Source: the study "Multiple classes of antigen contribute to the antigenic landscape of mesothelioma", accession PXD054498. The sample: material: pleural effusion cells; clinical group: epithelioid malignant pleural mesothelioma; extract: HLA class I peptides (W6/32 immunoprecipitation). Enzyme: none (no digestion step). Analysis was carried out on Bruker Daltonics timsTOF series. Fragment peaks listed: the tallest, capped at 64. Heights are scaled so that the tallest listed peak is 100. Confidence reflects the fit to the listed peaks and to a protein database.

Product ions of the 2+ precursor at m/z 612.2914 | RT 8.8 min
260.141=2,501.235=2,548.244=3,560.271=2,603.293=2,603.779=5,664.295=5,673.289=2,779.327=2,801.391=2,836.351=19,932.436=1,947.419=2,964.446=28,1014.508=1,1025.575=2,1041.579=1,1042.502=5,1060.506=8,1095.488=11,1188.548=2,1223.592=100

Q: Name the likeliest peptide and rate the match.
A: KMKGDYYRY, very high, 99%

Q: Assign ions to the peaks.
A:
964.446 y7
836.351 y6
1095.488 y8
603.779 parent-NH3 2+
1042.502 b8
664.295 y4
548.244 y8 2+
947.419 y7-NH3
260.141 b2
603.293 parent-H2O 2+
779.327 y5
501.235 y3
560.271 b5
1014.508 a8